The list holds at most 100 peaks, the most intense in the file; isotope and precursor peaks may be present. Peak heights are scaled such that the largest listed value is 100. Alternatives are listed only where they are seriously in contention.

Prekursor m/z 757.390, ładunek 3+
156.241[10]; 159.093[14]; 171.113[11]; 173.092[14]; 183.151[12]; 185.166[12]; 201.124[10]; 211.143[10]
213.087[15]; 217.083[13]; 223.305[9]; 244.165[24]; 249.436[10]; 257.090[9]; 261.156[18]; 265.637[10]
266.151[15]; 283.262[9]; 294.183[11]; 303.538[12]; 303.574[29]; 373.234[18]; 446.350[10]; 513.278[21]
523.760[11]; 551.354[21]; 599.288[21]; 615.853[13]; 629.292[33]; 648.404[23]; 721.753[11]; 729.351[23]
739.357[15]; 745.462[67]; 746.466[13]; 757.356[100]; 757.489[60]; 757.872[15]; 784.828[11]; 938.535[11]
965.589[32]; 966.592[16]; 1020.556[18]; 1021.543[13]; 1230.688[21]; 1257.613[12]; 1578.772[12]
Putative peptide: WSPDLPVC[Propionamide]APITC[Propionamide]PPPPIPK, probable
Modified residues: propionamide on C8 and propionamide on C13
Formula: C106H164N24O27S2
Matched intensity: 28%
Bonds covered: 7 of 19
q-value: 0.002
Protein match: Beta-2-glycoprotein 1 (APOH, P17690)
Protein positions: 130-149
Organism: Bos taurus
Residues whose order the peaks leave open: W1-L5, P6-A9, P10-I11, T12-C13, P16-I18, P19-K20
Annotated peaks: 159.09 (imm W); 244.17 (y2); 373.23 (y7++); 551.35 (y5); 599.29 (b5); 615.85 (y11++); 648.40 (y6); 745.46 (y7); 746.47 (y7 13C); 1020.56 (y9); 1230.69 (y11)

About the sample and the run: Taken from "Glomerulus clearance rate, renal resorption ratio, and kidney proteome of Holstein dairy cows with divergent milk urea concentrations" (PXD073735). Organism: Bos taurus. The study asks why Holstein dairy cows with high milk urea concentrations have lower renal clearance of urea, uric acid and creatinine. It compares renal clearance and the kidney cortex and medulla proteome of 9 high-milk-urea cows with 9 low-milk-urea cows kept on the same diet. The sample: strain: German Holstein; material: kidney cortex and medulla; medium: total mixed ration, 15% crude protein. Proteolysis: trypsin. Measured on Q Exactive HF.